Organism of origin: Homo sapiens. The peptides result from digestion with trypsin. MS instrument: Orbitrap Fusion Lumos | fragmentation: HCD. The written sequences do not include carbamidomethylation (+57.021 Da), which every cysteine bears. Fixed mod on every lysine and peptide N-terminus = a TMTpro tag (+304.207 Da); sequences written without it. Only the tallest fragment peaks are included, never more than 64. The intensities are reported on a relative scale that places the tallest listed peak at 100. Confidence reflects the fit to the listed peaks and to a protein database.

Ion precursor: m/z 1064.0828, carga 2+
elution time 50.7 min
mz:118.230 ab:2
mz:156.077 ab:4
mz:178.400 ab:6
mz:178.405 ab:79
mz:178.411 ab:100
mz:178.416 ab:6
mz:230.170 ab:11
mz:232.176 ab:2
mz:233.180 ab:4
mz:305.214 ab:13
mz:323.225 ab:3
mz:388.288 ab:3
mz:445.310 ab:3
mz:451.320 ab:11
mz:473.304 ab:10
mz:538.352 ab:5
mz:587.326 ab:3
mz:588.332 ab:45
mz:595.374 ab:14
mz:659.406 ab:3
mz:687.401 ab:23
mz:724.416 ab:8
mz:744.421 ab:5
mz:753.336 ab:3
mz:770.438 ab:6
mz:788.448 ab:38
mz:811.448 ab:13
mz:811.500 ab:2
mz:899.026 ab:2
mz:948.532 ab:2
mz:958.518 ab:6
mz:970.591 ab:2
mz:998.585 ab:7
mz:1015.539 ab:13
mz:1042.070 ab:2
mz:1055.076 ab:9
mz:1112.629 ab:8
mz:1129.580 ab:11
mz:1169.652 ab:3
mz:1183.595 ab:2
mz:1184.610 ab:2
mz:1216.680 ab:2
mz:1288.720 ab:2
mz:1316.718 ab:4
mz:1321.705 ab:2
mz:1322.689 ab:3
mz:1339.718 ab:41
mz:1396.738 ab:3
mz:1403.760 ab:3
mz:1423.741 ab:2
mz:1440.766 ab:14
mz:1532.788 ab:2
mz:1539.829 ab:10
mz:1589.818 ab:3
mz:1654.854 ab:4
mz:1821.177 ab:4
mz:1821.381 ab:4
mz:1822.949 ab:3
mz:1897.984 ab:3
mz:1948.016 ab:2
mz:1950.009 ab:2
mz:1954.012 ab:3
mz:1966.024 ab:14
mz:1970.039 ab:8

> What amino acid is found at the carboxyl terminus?
The residue is lysine (K).

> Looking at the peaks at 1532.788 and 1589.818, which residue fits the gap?
The match is glycine (G): gap 57.030, residue mass 57.021.

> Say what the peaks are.
y1 +K at 451.320, y2 +S at 538.352, y3 +G at 595.374, y4 +E at 724.416, y5 +S at 811.448, y6 +F at 958.518, y7 +G at 1015.539, y8 +N at 1129.580, y10 +PL at 1339.718, y11 +T at 1440.766, y12 +V at 1539.829, y13 +D at 1654.854, b2 +PA at 473.304, b3 +D at 588.332, b4 +V at 687.401, b5 +T at 788.448, b7 +PL at 998.585, b8 +N at 1112.629, b9 +G at 1169.652, b10 +F at 1316.718, b11 +S at 1403.760, b12 +E at 1532.788, b13 +G at 1589.818, y10-H2O at 1321.705, y10-NH3 at 1322.689, y11-NH3 at 1423.741, b5-H2O at 770.438, a2 at 445.310, a4 at 659.406, a7 at 970.591, a10 at 1288.720, precursor-H2O 2+ at 1055.076, whole tag at 305.214

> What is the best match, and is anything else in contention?
PADVTPLNGFSEGSK [confident, 99%]

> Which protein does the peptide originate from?
Microtubule-associated protein 1B (MAP1B, P46821), residues 1177 to 1191.

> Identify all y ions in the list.
y1, y2, y3, y4, y5, y6, y7, y8, y10, y11, y12 and y13.